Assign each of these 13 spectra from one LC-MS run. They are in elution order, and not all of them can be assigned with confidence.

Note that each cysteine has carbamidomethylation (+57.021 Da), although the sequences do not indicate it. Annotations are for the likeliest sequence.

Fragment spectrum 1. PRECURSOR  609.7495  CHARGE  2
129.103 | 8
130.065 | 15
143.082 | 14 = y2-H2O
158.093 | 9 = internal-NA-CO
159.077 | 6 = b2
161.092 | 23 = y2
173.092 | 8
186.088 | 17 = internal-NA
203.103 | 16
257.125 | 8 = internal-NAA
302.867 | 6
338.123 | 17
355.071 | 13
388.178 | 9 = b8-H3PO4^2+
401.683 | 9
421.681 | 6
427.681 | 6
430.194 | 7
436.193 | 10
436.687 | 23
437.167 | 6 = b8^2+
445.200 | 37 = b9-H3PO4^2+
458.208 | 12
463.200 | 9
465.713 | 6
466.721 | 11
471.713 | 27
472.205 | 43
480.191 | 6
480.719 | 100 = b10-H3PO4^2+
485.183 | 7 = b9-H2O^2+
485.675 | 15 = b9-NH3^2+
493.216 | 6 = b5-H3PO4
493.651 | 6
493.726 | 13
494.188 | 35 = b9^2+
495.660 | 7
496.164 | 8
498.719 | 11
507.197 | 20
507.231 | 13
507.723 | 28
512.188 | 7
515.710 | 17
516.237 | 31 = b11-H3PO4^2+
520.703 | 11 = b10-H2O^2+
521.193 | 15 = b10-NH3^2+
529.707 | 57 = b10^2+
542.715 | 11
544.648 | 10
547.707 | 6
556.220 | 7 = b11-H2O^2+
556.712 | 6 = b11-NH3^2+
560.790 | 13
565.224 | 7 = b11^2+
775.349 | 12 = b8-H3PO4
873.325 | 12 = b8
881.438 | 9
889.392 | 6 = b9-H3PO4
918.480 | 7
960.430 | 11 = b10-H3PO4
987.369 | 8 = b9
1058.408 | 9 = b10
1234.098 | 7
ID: TGS[Phospho]QHGPQNAAA
Conf.: probable
Runners-up: T[Phospho]GSQHGPQNAAA - unlikely
Too few site-determining ions to place the modification firmly.
Chemical formula: C45H72N17O21P

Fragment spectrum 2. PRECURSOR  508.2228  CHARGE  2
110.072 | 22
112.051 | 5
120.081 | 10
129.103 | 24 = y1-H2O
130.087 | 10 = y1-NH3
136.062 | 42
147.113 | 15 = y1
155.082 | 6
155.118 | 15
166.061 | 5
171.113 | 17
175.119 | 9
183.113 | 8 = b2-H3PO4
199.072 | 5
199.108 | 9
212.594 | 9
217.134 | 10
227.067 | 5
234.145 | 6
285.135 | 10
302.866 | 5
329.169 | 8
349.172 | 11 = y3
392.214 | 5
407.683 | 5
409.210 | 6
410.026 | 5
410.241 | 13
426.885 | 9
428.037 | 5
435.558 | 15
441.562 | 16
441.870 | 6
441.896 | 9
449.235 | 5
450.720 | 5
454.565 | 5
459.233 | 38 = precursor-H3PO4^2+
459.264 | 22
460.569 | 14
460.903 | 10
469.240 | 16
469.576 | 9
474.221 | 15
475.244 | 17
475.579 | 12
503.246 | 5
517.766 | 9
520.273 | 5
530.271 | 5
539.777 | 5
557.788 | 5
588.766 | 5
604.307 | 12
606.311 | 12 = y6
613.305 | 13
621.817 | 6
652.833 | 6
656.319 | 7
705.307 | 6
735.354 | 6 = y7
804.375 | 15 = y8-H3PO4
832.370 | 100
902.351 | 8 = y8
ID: IS[Phospho]EGTVSDK
Conf.: probable
Runners-up: none found
Chemical formula: C38H67N10O20P

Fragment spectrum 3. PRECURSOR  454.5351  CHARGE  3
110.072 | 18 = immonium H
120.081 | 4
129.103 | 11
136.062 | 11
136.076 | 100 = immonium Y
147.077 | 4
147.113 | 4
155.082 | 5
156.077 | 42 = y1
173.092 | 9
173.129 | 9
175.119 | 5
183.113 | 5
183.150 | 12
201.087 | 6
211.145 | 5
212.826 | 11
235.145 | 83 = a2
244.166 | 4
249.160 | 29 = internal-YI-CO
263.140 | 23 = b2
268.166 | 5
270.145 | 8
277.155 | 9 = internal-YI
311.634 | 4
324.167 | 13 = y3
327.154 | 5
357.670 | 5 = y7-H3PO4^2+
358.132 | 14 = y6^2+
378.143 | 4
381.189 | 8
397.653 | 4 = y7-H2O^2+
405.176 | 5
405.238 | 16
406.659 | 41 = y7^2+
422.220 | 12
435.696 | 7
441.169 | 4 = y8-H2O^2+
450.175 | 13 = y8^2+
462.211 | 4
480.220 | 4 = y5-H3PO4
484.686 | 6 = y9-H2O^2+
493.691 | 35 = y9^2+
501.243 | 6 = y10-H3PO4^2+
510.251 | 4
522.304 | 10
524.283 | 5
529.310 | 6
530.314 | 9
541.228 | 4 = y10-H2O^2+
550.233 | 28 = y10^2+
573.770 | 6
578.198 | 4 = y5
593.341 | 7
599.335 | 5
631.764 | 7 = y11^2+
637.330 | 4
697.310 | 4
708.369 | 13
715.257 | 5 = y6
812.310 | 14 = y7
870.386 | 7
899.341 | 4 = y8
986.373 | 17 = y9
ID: VYISSPHSS[Phospho]PAH
Conf.: likely
Runners-up: VYISSPHS[Phospho]SPAH - unlikely
Too few site-determining ions to place the modification firmly.

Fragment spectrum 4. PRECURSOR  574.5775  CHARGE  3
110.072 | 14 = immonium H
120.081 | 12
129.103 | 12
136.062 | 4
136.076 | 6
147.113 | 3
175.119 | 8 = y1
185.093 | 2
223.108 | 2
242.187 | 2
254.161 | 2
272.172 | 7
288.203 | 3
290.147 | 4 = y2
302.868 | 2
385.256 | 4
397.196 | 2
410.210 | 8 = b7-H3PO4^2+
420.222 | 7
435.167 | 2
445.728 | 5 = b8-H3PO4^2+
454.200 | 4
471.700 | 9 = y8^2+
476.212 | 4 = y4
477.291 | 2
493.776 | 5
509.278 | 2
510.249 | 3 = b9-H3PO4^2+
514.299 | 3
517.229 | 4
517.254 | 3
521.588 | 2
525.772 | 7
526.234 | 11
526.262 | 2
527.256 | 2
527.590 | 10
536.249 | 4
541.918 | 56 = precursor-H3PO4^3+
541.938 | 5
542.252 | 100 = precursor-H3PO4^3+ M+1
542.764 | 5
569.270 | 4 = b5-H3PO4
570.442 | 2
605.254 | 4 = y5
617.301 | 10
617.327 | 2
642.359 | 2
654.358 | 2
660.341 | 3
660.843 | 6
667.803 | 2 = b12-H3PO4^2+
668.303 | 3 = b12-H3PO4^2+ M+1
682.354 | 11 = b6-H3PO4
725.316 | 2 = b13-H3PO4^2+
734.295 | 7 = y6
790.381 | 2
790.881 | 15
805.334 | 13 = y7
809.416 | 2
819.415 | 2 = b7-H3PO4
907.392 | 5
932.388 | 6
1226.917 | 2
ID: S[Phospho]RN[Deamidated]DLIHAEEGEDR
Conf.: likely
Runners-up: none found

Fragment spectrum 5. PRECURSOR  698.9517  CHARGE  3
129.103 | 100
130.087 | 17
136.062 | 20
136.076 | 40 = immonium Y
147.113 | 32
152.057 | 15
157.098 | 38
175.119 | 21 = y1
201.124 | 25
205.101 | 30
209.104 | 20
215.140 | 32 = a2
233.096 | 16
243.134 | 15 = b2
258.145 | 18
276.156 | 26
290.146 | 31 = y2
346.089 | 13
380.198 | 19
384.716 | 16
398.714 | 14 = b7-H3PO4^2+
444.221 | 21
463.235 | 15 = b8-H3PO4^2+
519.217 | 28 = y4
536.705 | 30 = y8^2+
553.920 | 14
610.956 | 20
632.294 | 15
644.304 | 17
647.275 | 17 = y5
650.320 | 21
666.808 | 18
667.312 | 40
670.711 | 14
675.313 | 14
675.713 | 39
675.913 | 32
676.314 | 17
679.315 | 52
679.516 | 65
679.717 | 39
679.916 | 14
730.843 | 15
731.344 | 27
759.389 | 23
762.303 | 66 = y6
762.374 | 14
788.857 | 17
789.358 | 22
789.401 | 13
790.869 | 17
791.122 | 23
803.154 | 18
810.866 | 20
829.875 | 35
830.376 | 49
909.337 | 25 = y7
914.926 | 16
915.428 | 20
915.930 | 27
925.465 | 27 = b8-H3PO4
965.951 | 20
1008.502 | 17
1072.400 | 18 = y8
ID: LEKQN[Deamidated]S[Phospho]LEYM[Oxidation]DQNDDR
Conf.: likely
Runners-up: LEKQ[Deamidated]NS[Phospho]LEYM[Oxidation]DQNDDR - unlikely

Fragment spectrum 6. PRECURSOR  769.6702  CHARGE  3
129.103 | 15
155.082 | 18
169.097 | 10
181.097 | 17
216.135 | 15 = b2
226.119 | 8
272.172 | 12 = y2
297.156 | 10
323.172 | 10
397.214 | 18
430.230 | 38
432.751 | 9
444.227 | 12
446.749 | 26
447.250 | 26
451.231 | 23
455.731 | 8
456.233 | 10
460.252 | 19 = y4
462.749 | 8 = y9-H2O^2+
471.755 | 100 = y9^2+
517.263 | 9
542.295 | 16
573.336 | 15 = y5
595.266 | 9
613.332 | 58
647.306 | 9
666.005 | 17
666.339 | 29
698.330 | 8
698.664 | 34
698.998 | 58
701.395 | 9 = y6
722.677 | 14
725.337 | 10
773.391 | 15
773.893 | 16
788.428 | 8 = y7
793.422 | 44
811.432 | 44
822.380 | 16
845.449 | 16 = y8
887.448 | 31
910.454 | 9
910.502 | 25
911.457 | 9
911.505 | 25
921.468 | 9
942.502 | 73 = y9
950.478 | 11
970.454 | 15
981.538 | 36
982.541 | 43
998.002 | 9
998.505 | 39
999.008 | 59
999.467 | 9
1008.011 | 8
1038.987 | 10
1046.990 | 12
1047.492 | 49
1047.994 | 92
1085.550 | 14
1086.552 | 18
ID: SKS[Phospho]PASTS[Phospho]SVN[Deamidated]GTPGSQLSTPR
Conf.: likely
Runners-up: none found

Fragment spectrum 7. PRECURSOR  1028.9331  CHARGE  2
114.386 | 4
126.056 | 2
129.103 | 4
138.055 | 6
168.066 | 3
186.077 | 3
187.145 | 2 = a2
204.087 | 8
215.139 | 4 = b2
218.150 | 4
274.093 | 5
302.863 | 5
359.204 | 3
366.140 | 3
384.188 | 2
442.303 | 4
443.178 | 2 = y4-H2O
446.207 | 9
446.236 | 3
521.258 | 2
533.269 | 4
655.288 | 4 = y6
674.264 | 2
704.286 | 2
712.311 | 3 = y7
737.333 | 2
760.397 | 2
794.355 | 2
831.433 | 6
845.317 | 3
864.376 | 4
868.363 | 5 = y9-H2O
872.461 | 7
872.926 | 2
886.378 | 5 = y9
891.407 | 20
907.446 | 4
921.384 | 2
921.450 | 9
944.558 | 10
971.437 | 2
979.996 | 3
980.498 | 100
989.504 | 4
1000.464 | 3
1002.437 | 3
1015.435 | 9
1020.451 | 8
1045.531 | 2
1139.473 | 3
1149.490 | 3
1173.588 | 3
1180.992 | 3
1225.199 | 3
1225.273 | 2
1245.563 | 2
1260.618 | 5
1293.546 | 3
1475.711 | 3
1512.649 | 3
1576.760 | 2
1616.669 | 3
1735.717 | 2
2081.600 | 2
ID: TLSQSSESGT[Phospho]LSSGPPGHTM[Oxidation]
Conf.: unlikely
Runners-up: TLSQSSES[Phospho]GTLSSGPPGHTM[Oxidation] - unlikely; TLS[Phospho]QSSESGTLSSGPP[Oxidation]GHTM - unlikely
Too few site-determining ions to place the modification firmly.

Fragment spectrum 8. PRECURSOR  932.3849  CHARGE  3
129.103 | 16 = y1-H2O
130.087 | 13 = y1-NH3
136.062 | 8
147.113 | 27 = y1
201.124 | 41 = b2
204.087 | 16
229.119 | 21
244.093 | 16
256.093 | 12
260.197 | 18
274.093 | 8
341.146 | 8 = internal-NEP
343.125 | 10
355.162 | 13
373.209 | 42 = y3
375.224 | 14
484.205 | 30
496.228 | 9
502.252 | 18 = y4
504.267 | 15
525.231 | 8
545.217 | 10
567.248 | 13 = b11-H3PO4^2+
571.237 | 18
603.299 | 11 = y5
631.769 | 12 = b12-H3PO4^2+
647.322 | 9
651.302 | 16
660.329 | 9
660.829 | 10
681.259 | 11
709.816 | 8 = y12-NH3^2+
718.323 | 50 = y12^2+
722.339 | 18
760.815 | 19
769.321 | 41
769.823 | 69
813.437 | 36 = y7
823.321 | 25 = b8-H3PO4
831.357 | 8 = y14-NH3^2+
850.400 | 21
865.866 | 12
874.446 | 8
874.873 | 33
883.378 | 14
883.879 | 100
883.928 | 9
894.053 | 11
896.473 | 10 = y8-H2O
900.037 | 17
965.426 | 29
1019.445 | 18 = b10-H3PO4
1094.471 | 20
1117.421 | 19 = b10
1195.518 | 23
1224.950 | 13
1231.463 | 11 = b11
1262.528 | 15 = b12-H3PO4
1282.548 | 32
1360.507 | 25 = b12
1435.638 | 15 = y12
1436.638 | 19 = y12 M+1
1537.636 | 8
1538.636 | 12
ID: VTN[Deamidated]HEDGS[Phospho]PVNEPNET[Phospho]TPLTEPEK
Conf.: probable
Runners-up: none found
Chemical formula: C110H173N29O52P2

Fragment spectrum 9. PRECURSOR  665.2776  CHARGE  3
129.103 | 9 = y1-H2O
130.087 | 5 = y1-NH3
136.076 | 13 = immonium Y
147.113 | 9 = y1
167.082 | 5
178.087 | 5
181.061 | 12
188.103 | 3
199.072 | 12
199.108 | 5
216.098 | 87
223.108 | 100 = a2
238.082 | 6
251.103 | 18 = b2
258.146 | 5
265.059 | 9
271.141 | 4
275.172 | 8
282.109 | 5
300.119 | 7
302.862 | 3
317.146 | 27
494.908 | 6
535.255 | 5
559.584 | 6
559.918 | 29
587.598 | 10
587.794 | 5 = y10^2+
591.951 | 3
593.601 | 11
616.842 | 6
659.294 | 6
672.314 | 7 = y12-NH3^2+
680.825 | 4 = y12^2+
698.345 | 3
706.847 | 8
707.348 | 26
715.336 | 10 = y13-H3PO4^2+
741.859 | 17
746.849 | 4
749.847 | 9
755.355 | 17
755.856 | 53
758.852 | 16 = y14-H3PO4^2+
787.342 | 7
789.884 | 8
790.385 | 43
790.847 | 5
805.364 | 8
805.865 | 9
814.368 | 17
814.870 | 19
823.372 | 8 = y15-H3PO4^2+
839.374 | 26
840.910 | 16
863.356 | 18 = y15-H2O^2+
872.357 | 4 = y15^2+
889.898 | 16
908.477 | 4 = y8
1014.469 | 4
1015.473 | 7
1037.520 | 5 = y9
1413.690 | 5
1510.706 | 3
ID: SYESS[Phospho]GEHESLTMESLK
Conf.: probable
Runners-up: SYES[Phospho]SGEHESLTMESLK - unlikely
Too few site-determining ions to place the modification firmly.
Chemical formula: C79H125N20O36PS

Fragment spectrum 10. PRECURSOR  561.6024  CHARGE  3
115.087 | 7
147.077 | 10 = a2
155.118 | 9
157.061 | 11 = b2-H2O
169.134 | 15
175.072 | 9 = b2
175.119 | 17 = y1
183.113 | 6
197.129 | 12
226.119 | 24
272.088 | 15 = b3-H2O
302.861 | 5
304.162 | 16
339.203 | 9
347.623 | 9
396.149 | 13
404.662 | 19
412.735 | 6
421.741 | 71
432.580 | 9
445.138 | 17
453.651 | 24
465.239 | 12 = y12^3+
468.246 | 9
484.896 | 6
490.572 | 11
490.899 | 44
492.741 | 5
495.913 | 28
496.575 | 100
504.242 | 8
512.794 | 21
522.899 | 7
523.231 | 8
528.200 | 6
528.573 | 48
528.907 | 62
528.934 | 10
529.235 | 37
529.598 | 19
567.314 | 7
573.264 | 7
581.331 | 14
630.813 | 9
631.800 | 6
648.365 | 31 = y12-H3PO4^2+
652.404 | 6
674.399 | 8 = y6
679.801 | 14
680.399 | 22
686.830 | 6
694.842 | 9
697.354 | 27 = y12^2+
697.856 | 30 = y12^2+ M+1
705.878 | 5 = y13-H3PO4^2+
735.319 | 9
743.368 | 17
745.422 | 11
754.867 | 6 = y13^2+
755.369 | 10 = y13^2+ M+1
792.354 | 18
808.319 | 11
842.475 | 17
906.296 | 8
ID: SSDPADRLS[Phospho]PFLAAR
Conf.: likely
Runners-up: none found

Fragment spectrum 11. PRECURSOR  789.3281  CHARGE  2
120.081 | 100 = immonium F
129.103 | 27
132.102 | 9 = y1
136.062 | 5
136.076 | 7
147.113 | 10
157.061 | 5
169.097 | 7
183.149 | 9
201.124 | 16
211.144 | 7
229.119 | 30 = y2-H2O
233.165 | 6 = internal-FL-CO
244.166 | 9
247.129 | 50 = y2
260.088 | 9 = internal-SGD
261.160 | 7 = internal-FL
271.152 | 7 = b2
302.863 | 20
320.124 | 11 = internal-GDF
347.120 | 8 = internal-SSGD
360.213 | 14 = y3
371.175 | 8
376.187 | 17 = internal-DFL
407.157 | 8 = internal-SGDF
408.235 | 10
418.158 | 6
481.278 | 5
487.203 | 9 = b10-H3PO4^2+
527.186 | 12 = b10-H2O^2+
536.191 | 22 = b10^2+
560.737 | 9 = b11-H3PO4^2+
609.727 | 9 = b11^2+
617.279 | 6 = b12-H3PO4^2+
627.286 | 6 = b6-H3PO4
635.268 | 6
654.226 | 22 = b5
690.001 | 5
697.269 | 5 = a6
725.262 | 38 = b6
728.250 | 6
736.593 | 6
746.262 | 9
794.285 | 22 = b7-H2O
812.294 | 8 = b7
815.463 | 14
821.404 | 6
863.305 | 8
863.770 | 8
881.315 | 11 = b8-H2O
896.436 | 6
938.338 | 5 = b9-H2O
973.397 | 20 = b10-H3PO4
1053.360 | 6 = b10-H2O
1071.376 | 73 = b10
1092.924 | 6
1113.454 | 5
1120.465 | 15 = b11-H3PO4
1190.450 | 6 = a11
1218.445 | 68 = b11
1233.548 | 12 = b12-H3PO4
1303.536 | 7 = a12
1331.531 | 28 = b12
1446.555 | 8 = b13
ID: RNS[Phospho]SEASSGDFLDL
Conf.: possible
Runners-up: RNSS[Phospho]EASSGDFLDL - possible
Too few site-determining ions to place the modification firmly.

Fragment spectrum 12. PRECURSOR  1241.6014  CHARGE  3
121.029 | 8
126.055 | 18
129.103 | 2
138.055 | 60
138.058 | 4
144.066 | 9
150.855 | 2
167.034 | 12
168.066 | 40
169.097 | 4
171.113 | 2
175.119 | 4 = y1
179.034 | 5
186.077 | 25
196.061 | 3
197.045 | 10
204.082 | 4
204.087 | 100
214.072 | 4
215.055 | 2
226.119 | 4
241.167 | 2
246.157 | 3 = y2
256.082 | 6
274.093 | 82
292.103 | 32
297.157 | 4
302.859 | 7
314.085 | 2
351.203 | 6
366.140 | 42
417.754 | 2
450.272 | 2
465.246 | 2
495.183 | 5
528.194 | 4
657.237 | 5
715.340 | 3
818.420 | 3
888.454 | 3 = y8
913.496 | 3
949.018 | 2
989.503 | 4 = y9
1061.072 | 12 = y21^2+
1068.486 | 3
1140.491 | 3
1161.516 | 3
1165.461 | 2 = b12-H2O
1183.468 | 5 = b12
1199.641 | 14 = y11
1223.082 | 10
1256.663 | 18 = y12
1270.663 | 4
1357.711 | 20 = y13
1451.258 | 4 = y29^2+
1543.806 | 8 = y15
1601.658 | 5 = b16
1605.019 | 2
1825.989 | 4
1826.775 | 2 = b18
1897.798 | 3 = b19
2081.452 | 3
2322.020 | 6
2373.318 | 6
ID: TSAGSY[Phospho]SSPPPAPYSAPQAPALSVTGPITANSEQIAR as its M+1 isotope
Conf.: possible
Runners-up: TSAGSYSS[Phospho]PPPAPYSAPQAPALSVTGPITANSEQIAR as its M+1 isotope - unlikely; TSAGS[Phospho]YSSPPPAPYSAPQAPALSVTGPITANSEQIAR as its M+1 isotope - unlikely; TSAGSYS[Phospho]SPPPAPYSAPQAPALSVTGPITANSEQIAR as its M+1 isotope - unlikely
Too few site-determining ions to place the modification firmly.

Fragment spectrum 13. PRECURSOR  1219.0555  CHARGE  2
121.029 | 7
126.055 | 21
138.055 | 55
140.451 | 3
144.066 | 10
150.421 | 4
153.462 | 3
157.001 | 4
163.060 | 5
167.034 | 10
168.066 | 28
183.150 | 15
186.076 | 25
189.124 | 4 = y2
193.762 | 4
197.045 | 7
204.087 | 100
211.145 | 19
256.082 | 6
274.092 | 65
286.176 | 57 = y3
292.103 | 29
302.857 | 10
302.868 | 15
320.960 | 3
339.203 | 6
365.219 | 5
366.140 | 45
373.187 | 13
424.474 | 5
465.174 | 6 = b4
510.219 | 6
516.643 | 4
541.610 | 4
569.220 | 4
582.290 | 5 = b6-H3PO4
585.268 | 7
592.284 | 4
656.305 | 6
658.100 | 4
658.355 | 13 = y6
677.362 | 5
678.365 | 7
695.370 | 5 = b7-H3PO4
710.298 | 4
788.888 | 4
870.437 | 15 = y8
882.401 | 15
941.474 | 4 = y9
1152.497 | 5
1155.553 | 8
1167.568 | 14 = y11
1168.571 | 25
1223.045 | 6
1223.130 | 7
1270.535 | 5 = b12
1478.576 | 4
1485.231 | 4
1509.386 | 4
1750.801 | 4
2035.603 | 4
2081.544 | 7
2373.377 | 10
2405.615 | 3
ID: S[Phospho]TPVSQLGSADFPEAPDPFQPLG
Conf.: possible
Runners-up: ST[Phospho]PVSQLGSADFPEAPDPFQPLG - unlikely
Too few site-determining ions to place the modification firmly.

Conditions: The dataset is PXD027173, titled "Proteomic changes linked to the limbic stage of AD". Organism: Homo sapiens. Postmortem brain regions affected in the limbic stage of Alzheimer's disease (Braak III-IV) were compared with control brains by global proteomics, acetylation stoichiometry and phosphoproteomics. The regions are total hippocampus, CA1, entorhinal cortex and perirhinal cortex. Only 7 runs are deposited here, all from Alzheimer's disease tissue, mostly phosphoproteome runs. The sample was digested using trypsin. Acquisition: HCD on Q Exactive HF.